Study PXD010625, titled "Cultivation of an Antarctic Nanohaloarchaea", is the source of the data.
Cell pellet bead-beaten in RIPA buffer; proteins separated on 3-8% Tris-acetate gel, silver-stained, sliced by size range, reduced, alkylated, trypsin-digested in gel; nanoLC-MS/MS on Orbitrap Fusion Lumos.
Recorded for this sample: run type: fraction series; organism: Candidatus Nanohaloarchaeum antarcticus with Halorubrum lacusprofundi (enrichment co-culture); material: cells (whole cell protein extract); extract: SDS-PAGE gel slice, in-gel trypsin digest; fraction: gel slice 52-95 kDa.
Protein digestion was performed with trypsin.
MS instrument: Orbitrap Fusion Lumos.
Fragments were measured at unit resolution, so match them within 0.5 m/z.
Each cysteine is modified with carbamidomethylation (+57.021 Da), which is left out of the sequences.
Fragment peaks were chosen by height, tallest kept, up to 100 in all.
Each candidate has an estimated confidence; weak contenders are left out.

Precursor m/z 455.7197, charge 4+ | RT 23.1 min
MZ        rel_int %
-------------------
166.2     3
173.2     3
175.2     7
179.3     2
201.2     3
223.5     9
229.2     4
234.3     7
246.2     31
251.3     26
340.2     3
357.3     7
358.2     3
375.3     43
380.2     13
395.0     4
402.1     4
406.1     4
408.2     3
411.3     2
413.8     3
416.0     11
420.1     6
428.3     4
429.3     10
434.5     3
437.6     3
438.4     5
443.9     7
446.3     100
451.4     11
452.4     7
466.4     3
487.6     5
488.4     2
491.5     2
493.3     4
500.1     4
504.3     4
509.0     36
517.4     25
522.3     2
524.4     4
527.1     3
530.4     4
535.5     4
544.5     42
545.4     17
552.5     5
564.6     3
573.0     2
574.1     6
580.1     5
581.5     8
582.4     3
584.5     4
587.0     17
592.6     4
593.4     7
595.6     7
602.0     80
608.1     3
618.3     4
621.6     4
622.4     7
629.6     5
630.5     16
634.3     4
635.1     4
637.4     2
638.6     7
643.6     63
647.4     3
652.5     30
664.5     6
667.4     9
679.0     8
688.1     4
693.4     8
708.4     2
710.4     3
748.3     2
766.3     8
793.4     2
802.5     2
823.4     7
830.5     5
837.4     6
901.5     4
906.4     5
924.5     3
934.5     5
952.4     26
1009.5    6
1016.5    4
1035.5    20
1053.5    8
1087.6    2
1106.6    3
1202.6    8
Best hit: LHELEAHADADTAAEAR (almost certain, 99%)
Modifications: none
Theoretical neutral mass: 1818.8497 Da
Precursor mass error: +0.0 ppm
Observed mass: 1818.850 Da
Fragment matches: 175.2 y1; 229.2 y2-NH3; 246.2 y2; 251.3 b2; 357.3 y3-H2O; 375.3 y3; 380.2 b3; 416.0 b7++; 428.3 y4-H2O; 429.3 y4-NH3; 446.3 y4; 493.3 b4; 509.0 b9++; 517.4 y5; 544.5 b10++; 602.0 b11++; 622.4 b5; 643.6 b12-H2O++; 652.5 b12++; 693.4 b6; 823.4 b16++; 830.5 b7; 1016.5 b9; 1087.6 b10; 1202.6 b11